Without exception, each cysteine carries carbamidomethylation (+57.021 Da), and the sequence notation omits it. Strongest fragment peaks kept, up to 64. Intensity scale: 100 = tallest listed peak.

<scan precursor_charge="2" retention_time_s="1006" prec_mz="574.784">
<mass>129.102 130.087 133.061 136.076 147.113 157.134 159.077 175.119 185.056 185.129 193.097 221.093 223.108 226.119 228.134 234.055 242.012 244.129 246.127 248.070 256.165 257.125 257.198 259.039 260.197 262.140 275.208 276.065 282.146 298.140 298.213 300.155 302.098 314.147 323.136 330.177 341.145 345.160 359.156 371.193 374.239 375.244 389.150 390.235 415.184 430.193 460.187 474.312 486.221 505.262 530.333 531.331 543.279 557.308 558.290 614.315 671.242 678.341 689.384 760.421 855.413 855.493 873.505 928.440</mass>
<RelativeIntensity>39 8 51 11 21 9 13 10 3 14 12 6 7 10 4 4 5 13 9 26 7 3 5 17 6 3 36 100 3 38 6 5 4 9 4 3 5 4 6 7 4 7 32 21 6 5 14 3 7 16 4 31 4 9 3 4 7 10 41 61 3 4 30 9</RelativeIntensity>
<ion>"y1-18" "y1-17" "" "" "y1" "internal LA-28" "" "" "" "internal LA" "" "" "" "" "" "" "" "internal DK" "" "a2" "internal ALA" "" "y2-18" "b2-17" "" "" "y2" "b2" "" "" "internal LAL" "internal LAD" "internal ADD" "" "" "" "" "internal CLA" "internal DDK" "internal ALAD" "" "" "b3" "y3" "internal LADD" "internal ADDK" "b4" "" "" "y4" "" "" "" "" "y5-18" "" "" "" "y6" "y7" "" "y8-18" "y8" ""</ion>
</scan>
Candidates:
* N[Deamidated]CLALADDKK - 0.99
Modified residues: deamidation on N1 | Formula: C47H81N13O18S | Monoisotopic mass: 1147.5543 Da | Taxon: Homo sapiens

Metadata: The sample derives from Homo sapiens. The sample: clinical group: histologically normal; time: adult; material: monocytes; extract: basic reversed-phase peptide fractionation; method: basic reversed-phase fractionation, LTQ Orbitrap Elite; fraction: 12. Digestion was done with trypsin. The fragments were produced by HCD.